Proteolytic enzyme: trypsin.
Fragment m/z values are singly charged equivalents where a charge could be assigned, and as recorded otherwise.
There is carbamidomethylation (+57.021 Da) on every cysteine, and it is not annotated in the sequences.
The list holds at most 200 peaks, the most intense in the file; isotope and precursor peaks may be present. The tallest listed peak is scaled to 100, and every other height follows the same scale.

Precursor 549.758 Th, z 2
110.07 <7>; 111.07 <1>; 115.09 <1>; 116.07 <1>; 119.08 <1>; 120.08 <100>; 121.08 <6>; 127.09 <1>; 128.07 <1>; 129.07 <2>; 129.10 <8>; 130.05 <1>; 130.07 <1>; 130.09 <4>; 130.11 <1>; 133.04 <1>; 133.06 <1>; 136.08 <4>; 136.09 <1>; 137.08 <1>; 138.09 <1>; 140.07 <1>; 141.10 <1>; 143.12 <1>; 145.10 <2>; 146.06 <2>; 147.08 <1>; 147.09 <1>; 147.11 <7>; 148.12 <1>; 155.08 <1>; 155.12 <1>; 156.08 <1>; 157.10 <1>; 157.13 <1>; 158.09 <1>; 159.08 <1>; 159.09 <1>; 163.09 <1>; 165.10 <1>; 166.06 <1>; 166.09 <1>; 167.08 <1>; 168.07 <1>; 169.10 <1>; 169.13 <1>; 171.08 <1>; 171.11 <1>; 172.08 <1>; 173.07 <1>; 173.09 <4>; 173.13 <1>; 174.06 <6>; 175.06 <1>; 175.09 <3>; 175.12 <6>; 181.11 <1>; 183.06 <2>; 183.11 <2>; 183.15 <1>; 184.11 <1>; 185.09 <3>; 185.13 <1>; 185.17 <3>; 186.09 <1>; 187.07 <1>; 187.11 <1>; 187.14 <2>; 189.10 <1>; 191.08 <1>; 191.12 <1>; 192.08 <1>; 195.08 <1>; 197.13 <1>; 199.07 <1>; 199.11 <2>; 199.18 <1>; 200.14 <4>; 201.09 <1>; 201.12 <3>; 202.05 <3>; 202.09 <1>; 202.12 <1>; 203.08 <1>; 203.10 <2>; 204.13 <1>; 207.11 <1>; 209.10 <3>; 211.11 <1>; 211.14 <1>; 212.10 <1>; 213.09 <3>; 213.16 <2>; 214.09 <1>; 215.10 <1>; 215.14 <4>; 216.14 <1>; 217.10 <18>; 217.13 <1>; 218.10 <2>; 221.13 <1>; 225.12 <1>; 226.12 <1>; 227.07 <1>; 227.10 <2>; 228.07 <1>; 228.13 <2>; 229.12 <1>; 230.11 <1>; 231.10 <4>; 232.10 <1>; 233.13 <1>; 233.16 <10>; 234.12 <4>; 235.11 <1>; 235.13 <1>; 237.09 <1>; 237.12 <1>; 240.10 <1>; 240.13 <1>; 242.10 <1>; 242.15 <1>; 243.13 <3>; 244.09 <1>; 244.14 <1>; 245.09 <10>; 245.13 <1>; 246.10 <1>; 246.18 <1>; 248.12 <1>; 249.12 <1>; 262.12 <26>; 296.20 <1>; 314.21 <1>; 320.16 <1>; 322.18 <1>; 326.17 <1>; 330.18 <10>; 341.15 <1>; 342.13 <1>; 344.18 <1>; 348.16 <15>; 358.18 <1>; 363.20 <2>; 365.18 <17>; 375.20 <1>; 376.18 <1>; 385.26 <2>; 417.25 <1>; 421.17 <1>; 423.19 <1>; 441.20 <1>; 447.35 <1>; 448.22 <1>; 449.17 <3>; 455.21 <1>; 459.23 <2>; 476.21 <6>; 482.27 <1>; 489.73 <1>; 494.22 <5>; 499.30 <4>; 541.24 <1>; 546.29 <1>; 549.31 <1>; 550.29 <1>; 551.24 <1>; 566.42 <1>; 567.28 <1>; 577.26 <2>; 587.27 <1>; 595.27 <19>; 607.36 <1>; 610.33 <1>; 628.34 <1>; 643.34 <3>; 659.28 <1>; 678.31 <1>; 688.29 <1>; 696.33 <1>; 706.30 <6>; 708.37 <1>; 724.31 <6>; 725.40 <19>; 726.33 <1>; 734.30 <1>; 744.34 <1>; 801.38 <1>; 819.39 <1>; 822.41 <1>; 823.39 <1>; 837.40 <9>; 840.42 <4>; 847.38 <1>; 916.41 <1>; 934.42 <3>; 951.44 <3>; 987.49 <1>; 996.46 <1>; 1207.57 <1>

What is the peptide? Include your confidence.
FNLETEW[+31.9898]K (confidence 90%)

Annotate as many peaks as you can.
120.08 imm. F, 262.12 b2+, 595.27 y4+, 365.18 y2+, 348.16 y2-NH3+, 245.09 b2-NH3+, 837.40 y6+, 129.10 y1-H2O+, 147.11 y1+, 476.21 y3-H2O+, 724.31 y5+, 706.30 y5-H2O+, 121.08 imm. F isotope, 494.22 y3+, 130.09 y1-NH3+, 234.12 a2+, 231.10 int(ET), 200.14 int(NL-CO), 215.14 int(LE-CO), 951.44 y7+, 213.09 int(ET-H2O), 243.13 int(LE), 449.17 int(TEW[+31.9898]), 934.42 y7-NH3+, 228.13 int(NL), 203.10 int(ET-CO), 577.26 y4-H2O+, 344.18 int(LET), 326.17 int(LET-H2O), 358.18 b3-NH3+, 375.20 b3+, 819.39 y6-H2O+, 246.10 b2-NH3+ isotope, 159.09 imm. W, 541.24 parent-NH3++, 148.12 y1+ isotope, 244.14 int(LE) isotope, 235.13 a2+ isotope, 216.14 int(LE-CO) isotope, 232.10 int(ET) isotope, 225.12 int(LE-H2O)

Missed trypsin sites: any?
Missed sites: 0.

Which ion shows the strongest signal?
It is imm. F at m/z 120.08: the immonium ion of phenylalanine.